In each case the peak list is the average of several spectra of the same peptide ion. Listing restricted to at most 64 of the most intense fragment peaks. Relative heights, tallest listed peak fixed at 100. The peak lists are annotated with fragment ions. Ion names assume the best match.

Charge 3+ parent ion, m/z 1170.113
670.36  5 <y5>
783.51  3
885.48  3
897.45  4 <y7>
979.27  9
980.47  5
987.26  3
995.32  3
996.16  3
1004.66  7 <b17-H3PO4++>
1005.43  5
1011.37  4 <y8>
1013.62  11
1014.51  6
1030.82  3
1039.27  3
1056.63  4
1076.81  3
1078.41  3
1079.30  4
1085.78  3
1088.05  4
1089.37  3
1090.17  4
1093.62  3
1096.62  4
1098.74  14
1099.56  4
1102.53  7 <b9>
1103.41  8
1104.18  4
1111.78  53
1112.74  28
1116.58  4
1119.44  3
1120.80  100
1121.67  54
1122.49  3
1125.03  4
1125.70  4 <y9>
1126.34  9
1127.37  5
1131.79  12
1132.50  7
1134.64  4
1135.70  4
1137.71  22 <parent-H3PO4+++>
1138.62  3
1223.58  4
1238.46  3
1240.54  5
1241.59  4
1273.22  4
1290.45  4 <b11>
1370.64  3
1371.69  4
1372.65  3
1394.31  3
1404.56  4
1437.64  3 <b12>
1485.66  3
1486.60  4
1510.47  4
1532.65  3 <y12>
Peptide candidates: {"YDNTNEEVHGMFQS(+79.97)DEEYDNNNLYDNMK": 0.90}

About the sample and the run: The analysed material came from Plasmodium falciparum. How were the ions fragmented? By CID. Fragment masses are of low resolution, good to about 0.5 m/z.